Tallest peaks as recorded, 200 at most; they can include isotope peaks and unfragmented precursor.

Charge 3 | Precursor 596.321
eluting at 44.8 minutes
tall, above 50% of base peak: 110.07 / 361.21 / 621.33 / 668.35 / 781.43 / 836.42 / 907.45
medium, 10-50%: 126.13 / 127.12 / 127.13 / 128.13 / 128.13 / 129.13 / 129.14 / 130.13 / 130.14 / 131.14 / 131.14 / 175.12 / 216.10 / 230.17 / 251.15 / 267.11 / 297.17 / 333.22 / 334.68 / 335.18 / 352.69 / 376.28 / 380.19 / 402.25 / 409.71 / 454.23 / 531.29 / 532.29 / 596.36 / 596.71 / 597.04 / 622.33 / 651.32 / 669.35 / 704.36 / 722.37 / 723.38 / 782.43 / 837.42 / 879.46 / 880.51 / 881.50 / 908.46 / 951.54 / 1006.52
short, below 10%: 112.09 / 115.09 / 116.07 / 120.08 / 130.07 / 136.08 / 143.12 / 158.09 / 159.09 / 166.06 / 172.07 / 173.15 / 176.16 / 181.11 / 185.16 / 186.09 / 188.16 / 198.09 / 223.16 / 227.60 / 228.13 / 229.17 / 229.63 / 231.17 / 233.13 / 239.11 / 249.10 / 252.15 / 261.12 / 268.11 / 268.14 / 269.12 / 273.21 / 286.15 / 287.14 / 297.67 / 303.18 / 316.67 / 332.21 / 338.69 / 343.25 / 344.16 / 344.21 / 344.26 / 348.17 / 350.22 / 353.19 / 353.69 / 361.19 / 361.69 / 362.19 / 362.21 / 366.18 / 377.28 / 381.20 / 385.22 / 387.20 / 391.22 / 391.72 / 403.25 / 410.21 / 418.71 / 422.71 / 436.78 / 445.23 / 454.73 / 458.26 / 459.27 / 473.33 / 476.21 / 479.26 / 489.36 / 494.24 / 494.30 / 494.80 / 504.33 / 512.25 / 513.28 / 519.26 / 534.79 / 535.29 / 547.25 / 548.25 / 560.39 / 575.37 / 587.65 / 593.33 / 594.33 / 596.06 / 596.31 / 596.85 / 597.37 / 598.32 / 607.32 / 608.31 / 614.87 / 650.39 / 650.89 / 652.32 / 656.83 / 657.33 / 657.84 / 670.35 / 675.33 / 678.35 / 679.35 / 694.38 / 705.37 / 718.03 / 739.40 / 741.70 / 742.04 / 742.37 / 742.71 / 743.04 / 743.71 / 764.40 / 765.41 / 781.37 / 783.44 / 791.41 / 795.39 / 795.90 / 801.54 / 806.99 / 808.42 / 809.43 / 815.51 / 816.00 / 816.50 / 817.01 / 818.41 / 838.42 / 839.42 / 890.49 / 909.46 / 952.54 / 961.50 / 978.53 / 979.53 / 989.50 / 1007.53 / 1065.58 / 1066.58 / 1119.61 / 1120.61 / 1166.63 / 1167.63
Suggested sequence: [TMT6plex]-MPYTNAVIHEVQR (0.99)
Modifications: a TMT 6/10/11-plex tag on the N-terminus; Molecular formula: C76[13C]4H128N21[15N]O22S; Theoretical neutral mass: 1785.9399 Da; Matched intensity: 78%; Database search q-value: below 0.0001; Neutral mass: 1785.941 Da
Labelled peaks:
  668.35 y5
  781.43 y6
  361.21 b1
  110.07 imm H
  836.42 b5
  907.45 b6
  621.33 b3
  531.29 y4
  230.17 whole tag
  722.37 b4
  334.68 y5++
  127.13 reporter
  782.43 y6 iso1
  129.13 reporter
  130.14 reporter
  402.25 y3
  669.35 y5 iso1
  129.14 reporter
  175.12 y1
  126.13 reporter
  128.13 reporter
  128.13 reporter
  704.36 b4-H2O
  131.14 reporter
  130.13 reporter
  908.46 b6 iso1
  837.42 b5 iso1
  127.12 reporter
  1006.52 b7
  880.51 y7
  131.14 reporter
  879.46 a6
  267.11 int(HE)
  335.18 y5++ iso1
  951.54 y8
  651.32 y5-NH3
  251.15 int(IH)
  380.19 int(IHE)
  622.33 b3 iso1
  333.22 a1
  532.29 y4 iso1
  881.50 y7 iso1
  723.38 b4 iso1
  216.10 int(TN)
  593.33 a3
  1007.53 b7 iso1
  362.21 b1 iso1
  198.09 int(TN-H2O)
  158.09 y1-NH3
  705.37 b4-H2O iso1
  458.26 b2
  286.15 y2-NH3
  233.13 int(PY-CO)
  303.18 y2
  366.18 int(HEV)
  694.38 a4
  1065.58 y9
  391.22 y6++
  136.08 imm Y
  479.26 int(VIHE)
  909.46 b6 iso2
  348.17 int(HEV-H2O)
  670.35 y5 iso2
  808.42 a5
  978.53 a7
  547.25 int(PYTNA)
  952.54 y8 iso1
  239.11 int(HE-CO)
  261.12 int(PY)
  783.44 y6 iso2
  186.09 int(NA)
  231.17 whole tag iso1
  979.53 a7 iso1
  223.16 int(IH-CO)
  1066.58 y9 iso1
  1119.61 b8
  494.24 int(HEVQ)
  656.83 y11-NH3++
  764.40 y6-NH3
  838.42 b5 iso2
  594.33 a3 iso1
  818.41 b5-H2O
  403.25 y3 iso1
  652.32 y5-NH3 iso1
  269.12 int(TNA-H2O)
  657.33 y11-NH3++ iso1
  228.13 int(VQ)
  513.28 y4-H2O
  112.09 imm R-NH3
  1166.63 y10
  1120.61 b8 iso1
  989.50 b7-NH3
  476.21 int(PYTN)
  1167.63 y10 iso1
  287.14 int(TNA)
  249.10 int(HE-H2O)
  809.43 a5 iso1
  252.15 int(IH) iso1
  350.22 int(VIH)
  657.84 y11-NH3++ iso2
  268.11 int(HE) iso1
  385.22 y3-NH3
  765.41 y6-NH3 iso1
  381.20 int(IHE) iso1
  459.27 b2 iso1
  391.72 y6++ iso1
  548.25 int(PYTNA) iso1

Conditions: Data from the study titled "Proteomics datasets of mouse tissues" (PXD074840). Sample organism: Mus musculus. Sample details: strain: C57BL/6N; sex: male and female mixed in TMT set. enzyme=trypsin. Fragmentation: HCD; instrument: Orbitrap Exploris 240.